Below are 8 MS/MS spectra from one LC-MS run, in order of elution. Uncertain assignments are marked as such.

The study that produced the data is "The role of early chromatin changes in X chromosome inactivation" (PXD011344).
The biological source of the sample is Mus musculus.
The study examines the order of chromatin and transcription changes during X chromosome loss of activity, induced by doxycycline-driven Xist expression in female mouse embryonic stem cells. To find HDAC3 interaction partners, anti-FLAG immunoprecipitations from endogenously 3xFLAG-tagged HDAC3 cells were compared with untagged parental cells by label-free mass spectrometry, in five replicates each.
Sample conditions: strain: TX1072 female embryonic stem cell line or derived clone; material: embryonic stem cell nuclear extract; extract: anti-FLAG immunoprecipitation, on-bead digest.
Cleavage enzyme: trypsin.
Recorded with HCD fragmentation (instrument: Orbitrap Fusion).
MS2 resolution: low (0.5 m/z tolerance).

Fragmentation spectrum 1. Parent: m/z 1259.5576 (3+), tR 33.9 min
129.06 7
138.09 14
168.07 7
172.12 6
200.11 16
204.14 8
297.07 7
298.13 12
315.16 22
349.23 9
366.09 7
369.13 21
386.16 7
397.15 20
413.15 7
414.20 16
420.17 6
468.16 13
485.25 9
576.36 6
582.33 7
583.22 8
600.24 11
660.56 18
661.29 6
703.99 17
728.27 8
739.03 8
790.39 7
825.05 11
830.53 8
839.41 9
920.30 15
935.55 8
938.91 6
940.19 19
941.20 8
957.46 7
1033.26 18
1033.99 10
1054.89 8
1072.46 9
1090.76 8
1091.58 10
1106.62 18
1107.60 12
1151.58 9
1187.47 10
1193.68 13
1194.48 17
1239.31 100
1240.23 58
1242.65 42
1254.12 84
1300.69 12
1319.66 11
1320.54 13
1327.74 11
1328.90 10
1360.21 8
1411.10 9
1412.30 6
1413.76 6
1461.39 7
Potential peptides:
1. QADVADQQTTELPAEN[+0.9840]GETENQSPASEEEKEAKSD - weak, 55%
2. QADVADQQTTELPAENGETENQ[+0.9840]SPASEEEKEAKSD - very weak, 10%
3. QADVADQQTTELPAENGETEN[+0.9840]QSPASEEEKEAKSD - very weak, 10%
Positional isomers that this scan does not fully resolve.
Annotated peaks (top candidate):
  1239.31 y(23)²⁺
  315.16 b(3)
  397.15 b(4)-NH3
  940.19 y(17)²⁺
  1033.26 y(19)²⁺
  660.56 y(12)²⁺
  703.99 y(13)²⁺
  200.11 b(2)
  414.20 b(4)
  468.16 b(5)-NH3 or y(8)²⁺
  298.13 b(3)-NH3
  1300.69 b(12)
  600.24 b(6)
  1319.66 y(12)
  825.05 y(15)²⁺
  1187.47 b(11)
  485.25 b(5)
  1151.58 y(10)
  1411.10 y(26)²⁺
  839.41 b(8)-NH3
  349.23 y(3)
  935.55 y(8)
  1090.76 y(20)²⁺
  1360.21 y(25)²⁺
  728.27 b(7)
  583.22 b(6)-NH3
  386.16 a(4)
  297.07 b(3)-H2O
  957.46 b(9)
  1461.39 y(27)²⁺
  582.33 b(6)-H2O
  576.36 y(10)²⁺
  420.17 y(4)
  172.12 a(2)

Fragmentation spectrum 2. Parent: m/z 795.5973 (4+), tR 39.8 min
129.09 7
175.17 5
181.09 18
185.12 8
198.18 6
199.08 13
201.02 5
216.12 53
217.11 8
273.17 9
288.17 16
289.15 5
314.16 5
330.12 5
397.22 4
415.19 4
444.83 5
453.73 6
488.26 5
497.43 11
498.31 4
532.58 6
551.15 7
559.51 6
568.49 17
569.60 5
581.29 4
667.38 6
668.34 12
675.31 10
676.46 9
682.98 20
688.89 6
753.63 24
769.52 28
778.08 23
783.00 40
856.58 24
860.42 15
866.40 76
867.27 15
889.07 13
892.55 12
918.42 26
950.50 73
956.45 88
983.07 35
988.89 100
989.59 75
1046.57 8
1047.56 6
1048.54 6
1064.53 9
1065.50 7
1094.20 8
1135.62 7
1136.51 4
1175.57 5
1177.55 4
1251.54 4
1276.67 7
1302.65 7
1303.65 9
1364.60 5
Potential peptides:
1. SQGGSS[+79.9663]PLSRENSTFSINDAASHTSTMSSR - moderate, 70%
2. SQGGSSPLS[+79.9663]RENSTFSINDAASHTSTMSSR - very weak, 10%
3. SQGGS[+79.9663]SPLSRENSTFSINDAASHTSTMSSR - very weak, 10%
Positional isomers that this scan does not fully resolve.
Annotated peaks (top candidate):
  988.89 y(28)³⁺
  956.45 b(18)-H2O²⁺ or y(28)-H3PO4³⁺
  866.40 y(24)³⁺
  950.50 y(18)²⁺
  216.12 b(2)
  783.00 y(15)²⁺
  769.52 y(7)
  918.42 y(26)-H3PO4³⁺
  856.58 y(16)²⁺
  682.98 y(13)²⁺
  568.49 y(11)²⁺
  199.08 b(2)-NH3
  668.34 y(6)
  497.43 y(9)²⁺
  273.17 b(3)
  1064.53 y(10)
  1046.57 y(10)-H2O
  1094.20 b(21)²⁺
  1065.50 y(10) isotope
  1135.62 y(11)
  453.73 y(8)²⁺
  198.18 b(2)-H2O
  1364.60 y(13)
  330.12 b(4)
  175.17 y(1)
  1251.54 b(25)-H3PO4²⁺
  581.29 y(5)
  1136.51 y(11) isotope

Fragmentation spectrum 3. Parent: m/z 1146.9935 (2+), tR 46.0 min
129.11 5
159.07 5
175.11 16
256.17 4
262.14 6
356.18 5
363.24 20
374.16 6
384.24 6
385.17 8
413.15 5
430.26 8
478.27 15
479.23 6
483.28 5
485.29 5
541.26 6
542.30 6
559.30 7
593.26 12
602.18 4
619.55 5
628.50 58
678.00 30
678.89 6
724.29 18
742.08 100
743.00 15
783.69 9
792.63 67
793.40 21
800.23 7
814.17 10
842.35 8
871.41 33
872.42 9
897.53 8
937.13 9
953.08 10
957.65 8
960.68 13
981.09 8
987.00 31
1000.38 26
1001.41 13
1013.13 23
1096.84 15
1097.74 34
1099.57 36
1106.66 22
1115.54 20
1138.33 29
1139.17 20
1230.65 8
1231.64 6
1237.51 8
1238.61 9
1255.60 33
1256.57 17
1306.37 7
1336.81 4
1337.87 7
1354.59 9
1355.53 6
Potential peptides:
1. TGSQGQC[+47.9847]TQVRVEFMDDTSR - strong, 85%
Annotated peaks:
  742.08 y(12)²⁺
  792.63 y(13)²⁺
  628.50 y(10)²⁺
  1099.57 y(9)
  871.41 y(7)
  1255.60 y(10)
  678.00 y(11)²⁺
  1138.33 p-H2O²⁺
  1000.38 y(8)
  363.24 y(3)
  724.29 y(6)
  1256.57 y(10) isotope
  175.11 y(1)
  478.27 y(4)
  1096.84 y(19)²⁺
  1001.41 y(8) isotope
  960.68 y(16)²⁺
  593.26 y(5)
  1238.61 y(10)-NH3
  872.42 y(7) isotope
  1354.59 y(11)
  1237.51 y(10)-H2O
  559.30 b(6)
  374.16 b(4)
  479.23 y(4) isotope
  541.26 b(6)-H2O
  262.14 y(2)
  1355.53 y(11) isotope
  159.07 b(2)
  356.18 b(4)-H2O
  413.15 b(5)-H2O
  1336.81 y(11)-H2O

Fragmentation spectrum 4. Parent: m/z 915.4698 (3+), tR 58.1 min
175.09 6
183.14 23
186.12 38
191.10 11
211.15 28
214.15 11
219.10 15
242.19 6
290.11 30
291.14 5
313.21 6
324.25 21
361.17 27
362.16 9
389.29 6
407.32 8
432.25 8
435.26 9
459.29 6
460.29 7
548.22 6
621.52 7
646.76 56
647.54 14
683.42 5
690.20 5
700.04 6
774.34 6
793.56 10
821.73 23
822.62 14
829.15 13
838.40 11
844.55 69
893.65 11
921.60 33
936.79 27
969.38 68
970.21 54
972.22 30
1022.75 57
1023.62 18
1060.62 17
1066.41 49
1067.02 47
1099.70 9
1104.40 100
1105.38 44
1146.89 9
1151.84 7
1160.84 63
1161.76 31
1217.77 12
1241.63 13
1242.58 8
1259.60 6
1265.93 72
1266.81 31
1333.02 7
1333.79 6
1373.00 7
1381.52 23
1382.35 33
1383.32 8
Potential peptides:
1. NVPILYTASQACLQHPDVAAYKAN[+0.9840]R - strong, 95%
Annotated peaks:
  1104.40 y(20)²⁺
  1265.93 y(23)²⁺
  844.55 y(23)³⁺
  1160.84 y(21)²⁺
  1022.75 y(19)²⁺
  186.12 a(2)
  972.22 y(18)²⁺
  290.11 y(2)
  936.79 y(17)²⁺
  361.17 y(3)
  829.15 y(15)²⁺
  1217.77 y(22)²⁺
  214.15 b(2)
  893.65 y(16)²⁺ or y(8)
  362.16 y(3) isotope
  407.32 b(4)-NH3
  175.09 y(1)
  683.42 b(6)-NH3

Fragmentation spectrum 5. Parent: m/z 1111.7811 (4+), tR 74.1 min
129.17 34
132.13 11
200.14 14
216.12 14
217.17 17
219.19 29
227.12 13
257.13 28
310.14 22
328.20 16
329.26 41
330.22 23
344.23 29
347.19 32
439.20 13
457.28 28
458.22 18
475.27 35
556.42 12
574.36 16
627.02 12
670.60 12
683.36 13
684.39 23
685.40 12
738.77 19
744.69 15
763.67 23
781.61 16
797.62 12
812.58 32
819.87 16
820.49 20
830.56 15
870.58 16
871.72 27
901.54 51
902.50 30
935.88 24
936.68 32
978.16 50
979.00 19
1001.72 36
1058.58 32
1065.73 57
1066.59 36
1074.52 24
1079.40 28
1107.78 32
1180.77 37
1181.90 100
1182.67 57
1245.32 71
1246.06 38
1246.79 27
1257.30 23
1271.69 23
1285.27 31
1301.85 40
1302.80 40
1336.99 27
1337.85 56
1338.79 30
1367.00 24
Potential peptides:
1. MIEEEQKNHLSGEICEMQTEELAGNSQILKEPETVGAQSI as its M+1 isotope - strong, 85%
Annotated peaks:
  1181.90 b(31)³⁺
  1245.32 b(21)²⁺
  1065.73 b(18)²⁺
  901.54 y(9)
  978.16 y(19)²⁺ or b(26)³⁺
  1301.85 b(22)²⁺
  1180.77 b(20)²⁺
  1001.72 b(17)²⁺
  475.27 y(5)
  347.19 y(3)
  1058.58 b(28)³⁺
  902.50 y(9) isotope
  219.19 y(2)
  457.28 y(5)-H2O
  871.72 b(15)²⁺
  1336.99 b(23)²⁺ or b(36)-H2O³⁺
  935.88 b(16)²⁺
  1271.69 y(12)
  1257.30 b(33)³⁺
  763.67 b(13)²⁺
  217.17 a(2)
  819.87 b(14)²⁺
  574.36 y(6)
  830.56 b(21)³⁺
  227.12 b(2)-H2O
  670.60 b(11)²⁺
  556.42 y(6)-H2O
  627.02 b(10)²⁺
  132.13 y(1)

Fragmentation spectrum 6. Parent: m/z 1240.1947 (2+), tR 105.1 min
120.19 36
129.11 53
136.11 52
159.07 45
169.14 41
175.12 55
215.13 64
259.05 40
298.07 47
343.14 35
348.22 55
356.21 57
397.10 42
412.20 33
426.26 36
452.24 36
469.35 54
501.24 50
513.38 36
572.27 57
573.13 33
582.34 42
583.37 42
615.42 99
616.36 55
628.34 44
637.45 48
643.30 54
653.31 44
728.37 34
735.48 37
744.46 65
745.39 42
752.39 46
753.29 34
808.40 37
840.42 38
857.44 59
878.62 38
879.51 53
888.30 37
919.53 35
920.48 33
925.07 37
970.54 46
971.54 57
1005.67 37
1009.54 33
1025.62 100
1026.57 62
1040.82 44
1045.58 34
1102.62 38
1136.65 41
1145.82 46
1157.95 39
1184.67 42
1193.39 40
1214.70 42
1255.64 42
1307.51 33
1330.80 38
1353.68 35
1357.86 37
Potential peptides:
1. NLQLLAVSVASQN[+0.9840]AVLLEGPIGSGK - moderate, 80%
2. NLQLLAVSVASQ[+0.9840]NAVLLEGPIGSGK - very weak, 10%
Positional isomers that this scan does not fully resolve.
Annotated peaks (top candidate):
  615.42 y(7)
  744.46 y(8)
  857.44 y(9)
  356.21 b(3)
  348.22 y(4)
  469.35 b(4)
  129.11 y(1)-H2O
  752.39 b(7)
  970.54 y(10)
  628.34 y(13)²⁺
  653.31 b(6)
  582.34 b(5)
  1255.64 y(13)
  452.24 b(4)-NH3
  1009.54 b(10)

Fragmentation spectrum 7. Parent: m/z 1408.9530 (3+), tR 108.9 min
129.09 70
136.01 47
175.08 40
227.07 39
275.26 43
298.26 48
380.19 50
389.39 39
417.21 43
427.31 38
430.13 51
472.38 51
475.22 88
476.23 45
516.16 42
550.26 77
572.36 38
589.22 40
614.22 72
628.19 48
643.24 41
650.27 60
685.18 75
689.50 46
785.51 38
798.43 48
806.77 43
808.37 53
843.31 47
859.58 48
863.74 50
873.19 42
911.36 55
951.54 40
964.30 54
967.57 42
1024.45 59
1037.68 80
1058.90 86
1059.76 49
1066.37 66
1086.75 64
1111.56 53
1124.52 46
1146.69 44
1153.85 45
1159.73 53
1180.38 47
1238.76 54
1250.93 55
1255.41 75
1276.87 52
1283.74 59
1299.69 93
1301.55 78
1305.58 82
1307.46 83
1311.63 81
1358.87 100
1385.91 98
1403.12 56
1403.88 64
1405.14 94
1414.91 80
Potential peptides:
1. SGSGSIDDDRDSLPEWCLEDAEEEMGTFDSSGAFLSLKK as its M+1 isotope - strong, 85%
Annotated peaks:
  1299.69 y(12)
  475.22 y(4)
  1305.58 b(13)
  1037.68 y(10)
  129.09 y(1)-H2O
  1024.45 y(19)²⁺
  1283.74 y(34)³⁺
  863.74 y(8)
  859.58 b(16)²⁺ or y(16)²⁺
  275.26 y(2)
  967.57 b(18)²⁺

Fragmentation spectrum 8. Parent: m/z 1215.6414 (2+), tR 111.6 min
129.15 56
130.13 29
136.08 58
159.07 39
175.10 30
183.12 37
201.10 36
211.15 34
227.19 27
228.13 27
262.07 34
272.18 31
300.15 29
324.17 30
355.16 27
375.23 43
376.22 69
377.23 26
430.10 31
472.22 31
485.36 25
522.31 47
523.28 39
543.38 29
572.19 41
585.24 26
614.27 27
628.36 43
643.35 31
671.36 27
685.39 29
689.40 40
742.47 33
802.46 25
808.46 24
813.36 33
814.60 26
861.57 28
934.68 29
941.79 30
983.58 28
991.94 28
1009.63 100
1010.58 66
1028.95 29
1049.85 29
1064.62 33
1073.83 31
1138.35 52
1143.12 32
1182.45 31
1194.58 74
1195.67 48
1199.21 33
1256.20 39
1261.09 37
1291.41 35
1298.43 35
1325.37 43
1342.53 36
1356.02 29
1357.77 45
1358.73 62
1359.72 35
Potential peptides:
1. NFLPILFN[+0.9840]LYGQPVAAGEAAAPR - weak, 50%
2. NFLPILFNLYGQ[+0.9840]PVAAGEAAAPR - weak, 40%
Positional isomers that this scan does not fully resolve.
Annotated peaks (top candidate):
  1009.63 y(11)
  1194.58 y(13)
  1010.58 y(11) isotope
  136.08 immonium Y
  1195.67 y(13) isotope
  1357.77 y(14)
  375.23 b(3)
  262.07 b(2)
  813.36 y(9)
  742.47 y(8)
  272.18 y(2)
  472.22 b(4)
  1073.83 b(9)
  175.10 y(1)
  1028.95 y(20)²⁺
  614.27 y(6)
  671.36 y(7)
  585.24 b(5)
  485.36 y(5)